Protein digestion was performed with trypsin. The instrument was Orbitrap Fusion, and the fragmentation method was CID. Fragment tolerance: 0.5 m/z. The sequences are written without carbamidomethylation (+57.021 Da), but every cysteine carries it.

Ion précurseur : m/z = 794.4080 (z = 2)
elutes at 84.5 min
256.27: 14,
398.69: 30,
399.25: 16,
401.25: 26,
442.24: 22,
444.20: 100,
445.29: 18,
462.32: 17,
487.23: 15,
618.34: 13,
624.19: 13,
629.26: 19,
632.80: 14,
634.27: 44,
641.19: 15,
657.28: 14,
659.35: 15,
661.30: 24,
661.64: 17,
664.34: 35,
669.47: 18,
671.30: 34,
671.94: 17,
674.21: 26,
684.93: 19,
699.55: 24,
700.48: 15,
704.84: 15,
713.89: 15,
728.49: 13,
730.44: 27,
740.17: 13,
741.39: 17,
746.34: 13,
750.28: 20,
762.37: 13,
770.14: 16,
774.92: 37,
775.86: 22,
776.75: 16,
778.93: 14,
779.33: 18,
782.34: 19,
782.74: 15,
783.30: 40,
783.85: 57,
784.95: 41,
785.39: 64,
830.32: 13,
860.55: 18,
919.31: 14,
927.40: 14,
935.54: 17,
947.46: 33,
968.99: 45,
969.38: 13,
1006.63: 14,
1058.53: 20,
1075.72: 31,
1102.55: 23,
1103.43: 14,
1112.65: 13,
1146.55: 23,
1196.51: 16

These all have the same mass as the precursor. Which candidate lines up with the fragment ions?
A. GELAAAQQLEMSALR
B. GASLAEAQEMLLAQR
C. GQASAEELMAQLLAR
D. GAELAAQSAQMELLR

Option: D; peptide: GAELAAQSAQMELLR.

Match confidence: near certain
Fragment assignments:
y3 +LLR: 401.25
y5 +ME: 661.30
y7 +AQ: 860.55
y8 +S: 947.46
y9 +Q: 1075.72
y10 +A: 1146.55
y13 2+ +ELA: 730.44
b5: 442.24
b7 +AQ: 641.19
b10 +SAQ: 927.40
b7-NH3: 624.19
b9-NH3: 782.34
b11 or y9-NH3: 1058.53
parent-H2O 2+: 785.39